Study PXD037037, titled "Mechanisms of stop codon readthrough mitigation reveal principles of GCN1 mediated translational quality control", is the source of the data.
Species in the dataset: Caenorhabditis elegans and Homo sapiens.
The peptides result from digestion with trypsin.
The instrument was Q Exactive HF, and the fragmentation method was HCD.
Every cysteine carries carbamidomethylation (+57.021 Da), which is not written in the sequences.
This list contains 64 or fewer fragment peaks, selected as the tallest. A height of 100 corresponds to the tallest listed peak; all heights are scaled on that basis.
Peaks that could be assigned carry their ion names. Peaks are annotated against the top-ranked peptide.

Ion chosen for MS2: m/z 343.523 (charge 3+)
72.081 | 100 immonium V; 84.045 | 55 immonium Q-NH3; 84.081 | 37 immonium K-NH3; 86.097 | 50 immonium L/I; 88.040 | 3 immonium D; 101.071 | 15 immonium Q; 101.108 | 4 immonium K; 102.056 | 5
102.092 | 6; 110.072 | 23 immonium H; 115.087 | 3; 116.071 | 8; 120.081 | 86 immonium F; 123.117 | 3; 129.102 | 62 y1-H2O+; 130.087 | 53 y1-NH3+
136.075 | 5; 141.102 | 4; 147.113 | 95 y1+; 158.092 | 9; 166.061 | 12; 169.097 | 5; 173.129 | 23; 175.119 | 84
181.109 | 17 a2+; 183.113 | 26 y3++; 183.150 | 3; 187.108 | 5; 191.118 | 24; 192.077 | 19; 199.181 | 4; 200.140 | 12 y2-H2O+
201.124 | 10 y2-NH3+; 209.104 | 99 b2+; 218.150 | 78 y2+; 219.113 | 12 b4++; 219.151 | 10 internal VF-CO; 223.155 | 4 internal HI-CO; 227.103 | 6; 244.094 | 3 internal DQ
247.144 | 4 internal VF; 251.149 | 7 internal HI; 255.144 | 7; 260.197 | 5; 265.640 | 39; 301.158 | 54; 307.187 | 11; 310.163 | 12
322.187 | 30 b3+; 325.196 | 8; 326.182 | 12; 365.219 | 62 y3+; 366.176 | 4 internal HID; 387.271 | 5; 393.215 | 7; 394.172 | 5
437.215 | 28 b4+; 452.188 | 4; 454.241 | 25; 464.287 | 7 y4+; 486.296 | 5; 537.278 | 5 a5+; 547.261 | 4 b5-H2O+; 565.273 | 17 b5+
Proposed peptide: AHIDQVFAK (prob. 0.99)
Mods: none
Chemical formula: C47H73N13O13
Calculated mass: 1027.5451 Da
Matched intensity: 71%
Backbone bonds with an ion: 7 of 8
Residues whose order the peaks leave open: A1-H2